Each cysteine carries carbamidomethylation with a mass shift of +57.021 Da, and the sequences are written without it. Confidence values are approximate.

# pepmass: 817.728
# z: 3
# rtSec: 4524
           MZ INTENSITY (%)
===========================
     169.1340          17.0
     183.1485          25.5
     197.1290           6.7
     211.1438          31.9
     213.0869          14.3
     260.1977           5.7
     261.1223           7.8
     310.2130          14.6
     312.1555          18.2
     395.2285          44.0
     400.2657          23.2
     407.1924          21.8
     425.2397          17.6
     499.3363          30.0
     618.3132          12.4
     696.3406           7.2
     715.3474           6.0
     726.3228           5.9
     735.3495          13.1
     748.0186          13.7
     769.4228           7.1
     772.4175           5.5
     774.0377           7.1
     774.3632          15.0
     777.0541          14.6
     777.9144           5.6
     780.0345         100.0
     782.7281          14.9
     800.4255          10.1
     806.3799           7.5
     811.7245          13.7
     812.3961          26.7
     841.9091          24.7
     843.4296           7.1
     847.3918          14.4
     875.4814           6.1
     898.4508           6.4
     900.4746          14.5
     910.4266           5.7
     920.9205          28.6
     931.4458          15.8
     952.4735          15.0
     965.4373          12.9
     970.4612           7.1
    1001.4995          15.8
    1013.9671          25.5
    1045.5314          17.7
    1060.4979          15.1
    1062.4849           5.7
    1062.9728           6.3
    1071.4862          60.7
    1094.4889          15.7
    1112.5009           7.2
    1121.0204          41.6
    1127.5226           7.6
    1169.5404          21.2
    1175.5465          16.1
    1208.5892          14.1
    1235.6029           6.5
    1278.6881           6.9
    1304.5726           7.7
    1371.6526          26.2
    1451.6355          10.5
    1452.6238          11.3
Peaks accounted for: int PV-CO = 169.1340, a2 = 183.1485, int PV = 197.1290, b2 = 211.1438, b3 = 310.2130, int PVD = 312.1555, y3 = 400.2657, b4 = 425.2397, y4 = 499.3363, b12++ = 696.3406, y12++ = 726.3228, y20+++ = 780.0345, parent-H2O+++ = 811.7245, y14++ = 847.3918, y15++ = 920.9205, y8 = 931.4458, y16++ = 970.4612, y17++ = 1013.9671, y9 = 1060.4979, y18-H2O++ = 1062.4849, y18-NH3++ = 1062.9728, y18++ = 1071.4862, y19-NH3++ = 1112.5009, y19++ = 1121.0204, y20++ = 1169.5404, y11 = 1304.5726, y12 = 1451.6355
Top candidate: LPVDSVFNKFEDEDSDDVPRK (0.99)
Mods: none
Formula: C107H163N27O39
Calculated monoisotopic mass: 2450.1601 Da
Backbone bonds with an ion: 13 of 20
Taxon: Homo sapiens
Neutral mass: 2450.162 Da
Residues whose order the peaks leave open: N8-K9, E11-D12, D14-D17, P19-K21

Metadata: The sample material stems from Homo sapiens. Conditions of this sample: strain: U2OS; treatment: untreated; time: 0 h; extract: His10-SUMO-2 conjugate purification (denaturing). Enzyme used for proteolysis: trypsin. The spectra were recorded with HCD fragmentation.